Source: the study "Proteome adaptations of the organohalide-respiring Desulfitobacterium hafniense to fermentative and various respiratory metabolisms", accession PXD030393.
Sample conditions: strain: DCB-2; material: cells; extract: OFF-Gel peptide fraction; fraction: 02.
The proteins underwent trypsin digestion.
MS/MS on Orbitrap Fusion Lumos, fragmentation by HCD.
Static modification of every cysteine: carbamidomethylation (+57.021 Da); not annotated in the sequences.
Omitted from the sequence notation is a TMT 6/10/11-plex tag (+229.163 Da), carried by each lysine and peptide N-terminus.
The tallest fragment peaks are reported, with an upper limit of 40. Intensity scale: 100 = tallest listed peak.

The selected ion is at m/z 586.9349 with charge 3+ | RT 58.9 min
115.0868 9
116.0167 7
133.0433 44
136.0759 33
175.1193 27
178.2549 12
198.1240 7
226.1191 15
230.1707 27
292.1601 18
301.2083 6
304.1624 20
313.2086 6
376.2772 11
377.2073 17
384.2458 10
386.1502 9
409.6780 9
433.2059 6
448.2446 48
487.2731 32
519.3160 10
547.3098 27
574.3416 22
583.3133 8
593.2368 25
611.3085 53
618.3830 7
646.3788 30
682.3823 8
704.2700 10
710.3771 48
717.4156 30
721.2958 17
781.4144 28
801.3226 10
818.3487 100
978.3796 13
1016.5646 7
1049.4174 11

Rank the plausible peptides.
1. M[Oxidation]AYVACPQCEER: confident

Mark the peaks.
133.0433 (Imm-C(cam)), 136.0759 (Imm-Y), 175.1193 (y1), 198.1240 (internal PQ-CO), 226.1191 (internal PQ), 230.1707 (tag ion), 304.1624 (y2), 377.2073 (b1), 384.2458 (b2-CH4SO), 386.1502 (internal CPQ), 409.6780 (y6++), 433.2059 (y3), 448.2446 (b2), 547.3098 (b3-CH4SO), 583.3133 (a3), 593.2368 (y4), 611.3085 (b3), 646.3788 (b4-CH4SO), 682.3823 (a4), 704.2700 (y5-NH3), 710.3771 (b4), 717.4156 (b5-CH4SO), 721.2958 (y5), 781.4144 (b5), 801.3226 (y6-NH3), 818.3487 (y6), 978.3796 (y7), 1049.4174 (y8)

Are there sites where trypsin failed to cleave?
No.

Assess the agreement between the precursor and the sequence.
The expected m/z is 586.9319, making the error +5.1 ppm.